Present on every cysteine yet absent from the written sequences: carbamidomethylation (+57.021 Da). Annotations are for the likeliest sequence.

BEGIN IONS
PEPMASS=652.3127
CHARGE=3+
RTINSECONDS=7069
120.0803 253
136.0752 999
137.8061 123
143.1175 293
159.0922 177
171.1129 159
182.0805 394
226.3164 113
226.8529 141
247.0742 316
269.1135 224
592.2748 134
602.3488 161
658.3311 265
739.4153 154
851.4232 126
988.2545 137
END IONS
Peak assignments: 136.08 is imm Y, 182.08 is y1, 247.07 is b2, 269.11 is y2, 592.27 is b11^2
Interpretation: MDVGQDSIHVTVLQYSY, probability 90%
Modified residues: none; Formula: C86H131N21O29S; Calculated mass: 1953.9142 Da; Intensity explained: 50%; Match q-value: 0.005

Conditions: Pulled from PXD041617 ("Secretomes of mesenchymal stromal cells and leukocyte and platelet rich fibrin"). The sample was taken from Homo sapiens. Sample details: material: L-PRF conditioned medium; extract: conditioned medium, 3 kDa ultrafiltration. Enzyme: trypsin. Peptides were fragmented with HCD and the spectra were recorded on LTQ Orbitrap Elite.